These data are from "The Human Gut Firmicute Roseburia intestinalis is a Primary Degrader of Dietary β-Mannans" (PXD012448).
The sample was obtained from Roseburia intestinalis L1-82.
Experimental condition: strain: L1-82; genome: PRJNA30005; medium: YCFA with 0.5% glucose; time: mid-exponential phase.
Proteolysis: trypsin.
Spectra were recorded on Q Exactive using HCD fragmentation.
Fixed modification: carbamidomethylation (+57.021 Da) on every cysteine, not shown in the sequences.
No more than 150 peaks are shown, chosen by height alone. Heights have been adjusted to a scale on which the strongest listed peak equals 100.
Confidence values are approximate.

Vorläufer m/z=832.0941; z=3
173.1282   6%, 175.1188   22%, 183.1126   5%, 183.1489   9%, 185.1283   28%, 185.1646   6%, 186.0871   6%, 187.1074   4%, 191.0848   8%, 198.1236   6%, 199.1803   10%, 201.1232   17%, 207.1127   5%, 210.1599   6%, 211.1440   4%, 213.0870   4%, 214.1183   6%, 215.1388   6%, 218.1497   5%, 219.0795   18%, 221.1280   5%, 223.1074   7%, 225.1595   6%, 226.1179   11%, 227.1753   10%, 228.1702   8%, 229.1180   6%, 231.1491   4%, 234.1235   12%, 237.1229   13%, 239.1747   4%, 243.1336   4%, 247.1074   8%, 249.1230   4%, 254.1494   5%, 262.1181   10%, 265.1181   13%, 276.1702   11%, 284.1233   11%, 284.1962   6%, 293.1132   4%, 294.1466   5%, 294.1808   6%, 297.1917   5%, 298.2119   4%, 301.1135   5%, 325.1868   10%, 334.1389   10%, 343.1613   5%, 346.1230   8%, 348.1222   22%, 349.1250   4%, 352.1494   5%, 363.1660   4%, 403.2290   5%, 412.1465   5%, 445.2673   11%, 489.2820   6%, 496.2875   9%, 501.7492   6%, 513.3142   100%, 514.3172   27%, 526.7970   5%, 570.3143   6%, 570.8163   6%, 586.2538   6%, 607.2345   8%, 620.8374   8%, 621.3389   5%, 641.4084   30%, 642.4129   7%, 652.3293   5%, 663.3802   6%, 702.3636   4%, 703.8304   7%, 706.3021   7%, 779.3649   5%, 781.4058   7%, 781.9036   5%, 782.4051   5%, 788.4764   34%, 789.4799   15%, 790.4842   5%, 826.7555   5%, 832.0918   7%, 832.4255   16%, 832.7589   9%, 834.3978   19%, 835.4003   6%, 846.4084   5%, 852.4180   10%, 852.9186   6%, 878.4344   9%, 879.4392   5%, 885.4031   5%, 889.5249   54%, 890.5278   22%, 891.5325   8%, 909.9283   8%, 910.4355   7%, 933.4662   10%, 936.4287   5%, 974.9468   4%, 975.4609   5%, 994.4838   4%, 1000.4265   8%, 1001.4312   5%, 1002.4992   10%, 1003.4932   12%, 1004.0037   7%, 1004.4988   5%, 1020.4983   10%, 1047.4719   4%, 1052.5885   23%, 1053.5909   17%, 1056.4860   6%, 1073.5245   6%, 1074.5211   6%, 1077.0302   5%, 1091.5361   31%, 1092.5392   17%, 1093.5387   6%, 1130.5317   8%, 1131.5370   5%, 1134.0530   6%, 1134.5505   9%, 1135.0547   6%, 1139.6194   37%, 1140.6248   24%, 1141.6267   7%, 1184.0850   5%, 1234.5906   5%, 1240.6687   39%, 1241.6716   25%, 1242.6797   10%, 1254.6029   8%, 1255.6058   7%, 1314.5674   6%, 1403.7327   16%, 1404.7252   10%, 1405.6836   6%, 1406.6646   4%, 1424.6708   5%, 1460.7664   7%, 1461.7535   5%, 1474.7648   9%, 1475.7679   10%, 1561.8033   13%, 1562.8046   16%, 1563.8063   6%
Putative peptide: KVNFTEDVSAYTSYTFKPQLR
Confidence in the match: 99%
PTMs: none; Formula: C114H172N28O35; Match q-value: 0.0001; Neutral mass: 2493.260 Da
Fragment annotation: 513.31: y4+; 889.52: y7+; 1240.67: y10+; 1139.62: y9+; 788.48: y6+; 1091.54: b10+; 641.41: y5+; 514.32: y4+ isotope; 1241.67: y10+ isotope; 1140.62: y9+ isotope; 1052.59: y8+; 890.53: y7+ isotope; 175.12: y1+; 834.40: b7+; 1053.59: y8+ isotope; 1092.54: b10+ isotope; 1403.73: y11+; 832.43: parent+++ isotope; 1562.80: y13+ isotope; 789.48: y6+ isotope; 1561.80: y13+; 237.12: internal YT-CO; 265.12: internal YT; 1003.49: y17++; 234.12: internal NF-CO; 276.17: internal FK; 226.12: internal PQ; 445.27: y7++; 1404.73: y11+ isotope; 933.47: b8+; 262.12: internal NF; 1020.50: b9+; 1242.68: y10+ 2nd isotope; 325.19: b3-NH3+; 1475.77: y12+ isotope; 334.14: internal YTS-H2O; 496.29: y4-NH3+; 1134.55: y19++ isotope; 832.76: parent+++ 2nd isotope; 1474.76: y12+; 346.12: internal TED; 620.84: y10++; 247.11: internal YT-H2O; 1254.60: b11+; 228.17: b2+; 891.53: y7+ 2nd isotope; 1141.63: y9+ 2nd isotope; 781.41: y13++; 1004.00: y17++ isotope; 1255.61: b11+ isotope; 642.41: y5+ isotope; 832.09: parent+++; 489.28: b4+; 501.75: b9-H2O++; 570.82: y9++ isotope; 198.12: internal PQ-CO; 214.12: internal VN; 1563.81: y13+ 2nd isotope; 1073.52: b10-H2O+; 835.40: b7+ isotope; 1093.54: b10+ 2nd isotope; 1074.52: b10-H2O+ isotope; 1135.05: y19++ 2nd isotope; 210.16: b2-H2O+; 1134.05: y19++; 570.31: y9++; 621.34: y10++ isotope; 352.15: internal YTS; 781.90: y13++ isotope; 1424.67: b13-H2O+; 782.41: y13++ 2nd isotope; 1077.03: y18++; 221.13: internal FT-CO; 526.80: y8++; 1004.50: y17++ 2nd isotope; 790.48: y6+ 2nd isotope; 363.17: internal NFT; 249.12: internal FT; 187.11: internal VS; 702.36: y11++; 994.48: y17-H2O++; 211.14: b2-NH3+